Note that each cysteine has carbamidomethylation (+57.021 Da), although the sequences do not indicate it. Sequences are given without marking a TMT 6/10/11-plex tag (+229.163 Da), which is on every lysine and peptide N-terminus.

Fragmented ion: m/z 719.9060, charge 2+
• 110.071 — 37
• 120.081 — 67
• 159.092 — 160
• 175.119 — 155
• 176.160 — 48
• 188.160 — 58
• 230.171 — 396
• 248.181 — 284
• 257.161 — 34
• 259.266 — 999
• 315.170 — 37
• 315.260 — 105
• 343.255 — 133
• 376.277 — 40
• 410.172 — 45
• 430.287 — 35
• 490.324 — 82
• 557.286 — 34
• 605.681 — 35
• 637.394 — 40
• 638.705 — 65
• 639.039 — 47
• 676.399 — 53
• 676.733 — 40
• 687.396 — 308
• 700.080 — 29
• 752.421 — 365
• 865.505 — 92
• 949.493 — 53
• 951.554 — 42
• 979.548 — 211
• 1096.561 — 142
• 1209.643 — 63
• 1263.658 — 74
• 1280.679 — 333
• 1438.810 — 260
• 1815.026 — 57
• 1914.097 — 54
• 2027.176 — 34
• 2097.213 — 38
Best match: LFFDINWVR [very high, 99%]
Formula: C68[13C]4H104N15[15N]O15; Monoisotopic mass: 1437.7972 Da; Mass error: +0.2 ppm; Explained intensity: 53%; Backbone bonds with an ion: 7 of 8; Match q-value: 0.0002; Observed mass: 1437.797 Da
What each peak is:
175.119 y1
687.396 y5
949.493 y7
1096.561 y8
343.255 b1
490.324 b2
637.394 b3
752.421 b4
865.505 b5
979.548 b6
257.161 y2-NH3
557.286 y4-NH3
315.260 a1
951.554 a6
1438.810 precursor
410.172 internal FFD
120.081 F immonium
159.092 W immonium
230.171 intact tag

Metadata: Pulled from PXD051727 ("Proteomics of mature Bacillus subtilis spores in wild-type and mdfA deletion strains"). The origin of the sample is Bacillus subtilis PY79. Experimental condition: strain: PY79; material: mature spores; extract: high pH reversed-phase peptide fraction; fraction: 8. Protease for the digest: trypsin. What were the spectra measured on? Orbitrap Fusion.